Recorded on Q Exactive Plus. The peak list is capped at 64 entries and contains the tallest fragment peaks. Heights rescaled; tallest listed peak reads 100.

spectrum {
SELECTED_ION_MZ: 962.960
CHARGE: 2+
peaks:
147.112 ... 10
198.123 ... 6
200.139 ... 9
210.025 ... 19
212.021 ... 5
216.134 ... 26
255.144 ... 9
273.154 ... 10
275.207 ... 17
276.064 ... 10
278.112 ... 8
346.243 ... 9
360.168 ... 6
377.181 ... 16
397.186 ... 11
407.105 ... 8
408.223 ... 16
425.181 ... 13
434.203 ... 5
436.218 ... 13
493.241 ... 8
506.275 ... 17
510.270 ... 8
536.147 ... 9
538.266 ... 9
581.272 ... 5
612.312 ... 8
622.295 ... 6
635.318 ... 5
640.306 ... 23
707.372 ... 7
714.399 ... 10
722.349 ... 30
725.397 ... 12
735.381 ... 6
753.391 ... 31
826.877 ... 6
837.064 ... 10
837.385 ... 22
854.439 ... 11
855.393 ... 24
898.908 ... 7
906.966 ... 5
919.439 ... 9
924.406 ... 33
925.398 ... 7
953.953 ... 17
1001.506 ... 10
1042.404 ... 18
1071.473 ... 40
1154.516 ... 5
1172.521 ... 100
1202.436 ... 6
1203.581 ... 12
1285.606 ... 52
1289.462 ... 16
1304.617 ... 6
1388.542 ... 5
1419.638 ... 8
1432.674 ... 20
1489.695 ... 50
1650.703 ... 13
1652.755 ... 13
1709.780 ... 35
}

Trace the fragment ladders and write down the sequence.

The precursor ion (m/z 962.960, charge 2+) has a neutral mass of 1923.905 Da.

y ions, from the C-terminus, starting at water plus a proton (19.018):
y1 147.112: +128.094 = K
y2 275.207: +128.095 = K
y3 346.243: +71.036 = A
y4 506.275: +160.032 = C(+57.02)
y5 635.318: +129.043 = E
y6 722.349: +87.031 = S
y8 924.406: +202.057 = a mass that would fit D + S
y9 1071.473: +147.067 = F
y10 1172.521: +101.048 = T
y11 1285.606: +113.085 = L/I
y12 1432.674: +147.068 = F
y13 1489.695: +57.021 = G
y14 1652.755: +163.060 = Y
y15 1709.780: +57.025 = G
MH+ minus the last y ion: 215.13 = a mass that would fit K + S

b series, N-terminal end first, starting from the mass of a proton (1.007):
b2 216.134: +215.127 = a mass that would fit K + S
b3 273.154: +57.020 = G
b4 436.218: +163.064 = Y
b5 493.241: +57.023 = G
b6 640.306: +147.065 = F
b7 753.391: +113.085 = L/I
b8 854.439: +101.048 = T
b9 1001.506: +147.067 = F
b(n) 1419.638: +418.132 = unidentified residues
b(n) 1650.703: +231.065 = a mass that would fit A + C(+57.02)
MH+ minus water minus the last b ion: 256.20 = maybe K + K

The steps fix [215.127 Da]GYGFLTF[202.057 Da]SEC[+57.0215]AKK, where a mass stands for residues that they leave open. Leu and Ile weigh the same, so both are written L.

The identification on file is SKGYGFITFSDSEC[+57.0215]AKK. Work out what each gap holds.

The gap of 215.127 is SK, calculated 215.127.
The gap of 202.057 is SD, calculated 202.059.
Whole peptide: calculated 1923.904 Da, measured 1923.905.

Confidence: very strong, 99%
Peak identities:
y1: 147.112
b2-H2O: 198.123
int. AK: 200.139
b2: 216.134
b3-H2O: 255.144
b3: 273.154
y2: 275.207
int. GYG: 278.112
y3: 346.243
int. C[+57.0215]AK: 360.168
a4: 408.223
int. GYGF: 425.181
b4: 436.218
b5: 493.241
y4: 506.275
a6: 612.312
b6-H2O: 622.295
y5: 635.318
b6: 640.306
y6: 722.349
a7: 725.397
b7-H2O: 735.381
b7: 753.391
y14++: 826.877
b8: 854.439
y15++: 855.393
y16++: 919.439
y8: 924.406
y8 13C: 925.398
precursor-H2O++: 953.953
b9: 1001.506
y9: 1071.473
y10-H2O: 1154.516
y10: 1172.521
y11: 1285.606
b13: 1419.638
y12: 1432.674
y13: 1489.695
b15: 1650.703
y14: 1652.755
y15: 1709.780